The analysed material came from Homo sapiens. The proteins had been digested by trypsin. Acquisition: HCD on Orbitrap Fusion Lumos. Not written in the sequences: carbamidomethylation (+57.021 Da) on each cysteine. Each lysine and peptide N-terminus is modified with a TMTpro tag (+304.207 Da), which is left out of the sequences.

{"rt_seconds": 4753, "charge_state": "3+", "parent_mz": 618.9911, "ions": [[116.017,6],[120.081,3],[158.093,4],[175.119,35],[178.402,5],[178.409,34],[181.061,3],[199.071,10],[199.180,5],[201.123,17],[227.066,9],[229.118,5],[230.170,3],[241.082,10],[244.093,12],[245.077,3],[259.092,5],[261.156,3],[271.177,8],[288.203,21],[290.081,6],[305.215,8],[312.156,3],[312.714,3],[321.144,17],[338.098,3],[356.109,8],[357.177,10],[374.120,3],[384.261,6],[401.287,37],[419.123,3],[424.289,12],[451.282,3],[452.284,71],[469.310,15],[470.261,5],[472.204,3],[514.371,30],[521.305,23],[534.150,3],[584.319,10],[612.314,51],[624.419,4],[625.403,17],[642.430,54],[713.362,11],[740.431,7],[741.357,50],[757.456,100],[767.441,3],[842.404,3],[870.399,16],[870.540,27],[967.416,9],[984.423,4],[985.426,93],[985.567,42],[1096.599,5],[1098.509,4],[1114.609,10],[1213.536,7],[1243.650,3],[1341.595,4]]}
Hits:
1) FCEEDIDQILLR (prob. 99%)
Modifications: only the fixed ones; Chemical formula: C75[13C]7H132N18[15N]2O26S; Calculated monoisotopic mass: 1853.9518 Da; Mass error: -0.2 ppm; Backbone bonds with an ion: 11 of 11
Annotation: 120.081 -> imm. F, 158.093 -> y1-NH3, 175.119 -> y1, 201.123 -> int. DI-CO, 227.066 -> int. ED-H2O, 229.118 -> int. DI, 241.082 -> int. EE-H2O, 244.093 -> int. DQ, 245.077 -> int. ED, 259.092 -> int. EE, 271.177 -> y2-NH3, 288.203 -> y2, 290.081 -> int. CE, 305.215 -> intact tag, 356.109 -> int. EED-H2O, 357.177 -> int. IDQ, 374.120 -> int. EED, 384.261 -> y3-NH3, 401.287 -> y3, 419.123 -> int. CEE, 424.289 -> a1, 452.284 -> b1, 470.261 -> int. IDQI, 472.204 -> int. DIDQ, 514.371 -> y4, 534.150 -> int. CEED, 584.319 -> a2, 612.314 -> b2, 625.403 -> y5-NH3, 642.430 -> y5, 713.362 -> a3, 740.431 -> y6-NH3, 741.357 -> b3, 757.456 -> y6, 842.404 -> a4, 870.399 -> b4, 870.540 -> y7, 967.416 -> b5-H2O, 985.426 -> b5, 985.567 -> y8, 1096.599 -> y9-H2O, 1098.509 -> b6, 1114.609 -> y9, 1213.536 -> b7, 1243.650 -> y10, 1341.595 -> b8